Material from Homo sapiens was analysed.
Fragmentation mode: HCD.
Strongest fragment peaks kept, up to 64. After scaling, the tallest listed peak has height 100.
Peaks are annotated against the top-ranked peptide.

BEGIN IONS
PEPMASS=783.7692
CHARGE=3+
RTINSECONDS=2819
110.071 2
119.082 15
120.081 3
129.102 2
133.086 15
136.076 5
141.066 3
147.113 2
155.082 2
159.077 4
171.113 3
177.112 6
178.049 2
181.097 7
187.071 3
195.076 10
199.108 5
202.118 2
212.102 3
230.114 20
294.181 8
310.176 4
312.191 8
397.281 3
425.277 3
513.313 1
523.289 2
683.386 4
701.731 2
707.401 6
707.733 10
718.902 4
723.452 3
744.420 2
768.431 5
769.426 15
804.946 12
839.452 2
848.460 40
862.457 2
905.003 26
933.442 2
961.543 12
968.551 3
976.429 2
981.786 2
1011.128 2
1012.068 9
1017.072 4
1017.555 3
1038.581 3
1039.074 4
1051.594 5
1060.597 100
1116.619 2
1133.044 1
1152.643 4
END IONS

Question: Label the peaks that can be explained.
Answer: y5 513.313; y7 +PL 723.452; y10 +GST 968.551; y12 +PS 1152.643; y14^2 +GR 683.386; y15^2 +A 718.902; y16^2 +T 769.426; y17^2 +A 804.946; y18^2 +S 848.460; y19^2 +L 905.003; y20^2 +L 961.543; y21^2 +T 1012.068; y22^2 +P 1060.597; y22^3 707.401; b2 +TQ 230.114; b18^2 862.457; y18-18^2 839.452; y22-18^2 1051.594; b2-18 212.102; b5-18 523.289; a2 202.118; internal SA-18 141.066; internal GP 155.082; internal SA 159.077; internal LG 171.113; internal PT-18 181.097; internal PT 199.108; internal PTL-18 294.181; internal PTL 312.191; internal PTLL 425.277; y22^3+i 707.733

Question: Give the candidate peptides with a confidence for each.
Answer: {"TQPTLLSATAGRPSGSTPLGPLAR": "99%"}